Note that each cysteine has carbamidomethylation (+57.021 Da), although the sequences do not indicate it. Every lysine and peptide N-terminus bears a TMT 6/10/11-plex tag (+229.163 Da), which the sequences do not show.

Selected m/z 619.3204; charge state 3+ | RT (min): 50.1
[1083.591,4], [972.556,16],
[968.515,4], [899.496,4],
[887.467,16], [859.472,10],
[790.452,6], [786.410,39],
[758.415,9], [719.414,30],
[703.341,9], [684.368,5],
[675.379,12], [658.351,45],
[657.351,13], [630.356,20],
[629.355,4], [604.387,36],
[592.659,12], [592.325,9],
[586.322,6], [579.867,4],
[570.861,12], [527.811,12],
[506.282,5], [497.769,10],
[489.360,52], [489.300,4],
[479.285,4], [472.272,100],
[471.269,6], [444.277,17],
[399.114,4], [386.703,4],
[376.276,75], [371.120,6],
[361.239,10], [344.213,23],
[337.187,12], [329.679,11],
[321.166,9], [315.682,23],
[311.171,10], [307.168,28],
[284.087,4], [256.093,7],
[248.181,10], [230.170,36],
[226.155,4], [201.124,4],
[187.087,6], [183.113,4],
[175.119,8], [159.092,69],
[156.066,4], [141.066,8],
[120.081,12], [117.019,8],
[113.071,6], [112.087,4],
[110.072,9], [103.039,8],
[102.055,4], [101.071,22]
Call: NQWQLS[Phospho]ADDLK
Match confidence: confident
Monoisotopic mass: 1854.9283 Da
Precursor error: +6.0 ppm
Intensity explained: 62%
Protein: 2',3'-cyclic-nucleotide 3'-phosphodiesterase (Cnp, P16330)
Precursor neutral mass: 1854.939 Da
Stretches of unproven order: none
Peak assignments: 101.071 immonium Q; 159.092 immonium W; 230.170 whole tag; 344.213 b1+; 376.276 y1+; 444.277 a2+; 472.272 b2+; 489.360 y2+; 604.387 y3+; 630.356 a3+; 658.351 b3+; 719.414 y4+; 758.415 a4+; 786.410 b4+; 790.452 y5+; 859.472 y6-H3PO4+; 899.496 b5+; 968.515 b6-H3PO4+; 972.556 y7-H3PO4+

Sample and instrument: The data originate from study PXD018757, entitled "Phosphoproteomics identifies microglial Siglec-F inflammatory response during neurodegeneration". The sample was obtained from Mus musculus. Sample details: method: TMT labelled, phosphopeptide enrichment, LC-MS/MS. Protease: trypsin. Peptide fragmentation: HCD.